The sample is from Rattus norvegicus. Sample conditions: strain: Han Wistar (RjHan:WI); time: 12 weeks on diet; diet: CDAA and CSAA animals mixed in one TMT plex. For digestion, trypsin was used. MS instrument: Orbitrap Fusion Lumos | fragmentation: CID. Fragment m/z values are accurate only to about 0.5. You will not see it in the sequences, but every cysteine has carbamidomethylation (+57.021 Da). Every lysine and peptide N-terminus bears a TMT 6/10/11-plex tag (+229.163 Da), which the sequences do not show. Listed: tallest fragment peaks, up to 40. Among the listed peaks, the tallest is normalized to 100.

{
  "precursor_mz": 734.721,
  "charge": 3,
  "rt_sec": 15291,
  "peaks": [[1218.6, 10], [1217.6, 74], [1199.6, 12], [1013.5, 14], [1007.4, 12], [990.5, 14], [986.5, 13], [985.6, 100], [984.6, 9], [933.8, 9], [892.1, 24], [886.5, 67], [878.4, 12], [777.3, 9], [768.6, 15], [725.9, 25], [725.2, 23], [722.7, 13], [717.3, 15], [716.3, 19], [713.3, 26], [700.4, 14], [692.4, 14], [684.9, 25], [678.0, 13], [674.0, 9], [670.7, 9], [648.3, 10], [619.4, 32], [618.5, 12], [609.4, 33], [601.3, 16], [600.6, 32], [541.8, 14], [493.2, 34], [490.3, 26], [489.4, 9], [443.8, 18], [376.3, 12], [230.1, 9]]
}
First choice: IFPIADVPLETEDLTNW [confident]
Calculated mass: 2201.1459 Da; Explained intensity: 57%; Residues the ladder does not order: I1-F2, P3-I4, A5-D6, D13-L14, T15-W17
Assigned peaks: 648.3 -> y5; 777.3 -> y6; 878.4 -> y7; 1007.4 -> y8; 1217.6 -> y10; 490.3 -> b2; 700.4 -> b4; 886.5 -> b6; 443.8 -> b6++; 985.6 -> b7; 493.2 -> b7++; 541.8 -> b8++; 713.3 -> b11++; 892.1 -> b14++; 1199.6 -> y10-H2O; 990.5 -> y8-NH3 or b16-H2O++; 986.5 -> b7 iso1; 1218.6 -> y10 iso1